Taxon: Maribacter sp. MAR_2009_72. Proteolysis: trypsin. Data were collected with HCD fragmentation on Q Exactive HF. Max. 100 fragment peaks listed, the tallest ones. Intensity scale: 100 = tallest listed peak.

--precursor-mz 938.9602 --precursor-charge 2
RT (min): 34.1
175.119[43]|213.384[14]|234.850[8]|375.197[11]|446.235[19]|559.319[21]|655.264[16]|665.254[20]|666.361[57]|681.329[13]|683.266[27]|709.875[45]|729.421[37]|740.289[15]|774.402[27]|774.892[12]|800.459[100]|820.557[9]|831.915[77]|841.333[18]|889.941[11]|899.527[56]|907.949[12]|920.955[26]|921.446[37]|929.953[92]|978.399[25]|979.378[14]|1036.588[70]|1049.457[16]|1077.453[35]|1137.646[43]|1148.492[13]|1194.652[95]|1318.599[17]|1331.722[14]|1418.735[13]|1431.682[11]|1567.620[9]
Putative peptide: VDDESHGTHVAGIIAAER (very high)
Modifications: none
Monoisotopic mass: 1875.9075 Da
Mass error: -0.9 ppm
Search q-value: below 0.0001
Neutral mass: 1875.906 Da
Order taken from the database: V1-D2, G12-I13, A16-E17
Peak identities: y1 175.12, y3 375.20, y4 446.24, y5 559.32, a6 655.26, b6-H2O 665.25, y13++ 666.36, b6 683.27, y14++ 709.88, y7 729.42, b7 740.29, y15++ 774.40, y8 800.46, y16++ 831.92, b8 841.33, y9 899.53, parent-H2O++ 929.95, b9 978.40, y10 1036.59, a10 1049.46, b10 1077.45, y11 1137.65, b11 1148.49, y12 1194.65, b13 1318.60, y13 1331.72, y14 1418.74, b14 1431.68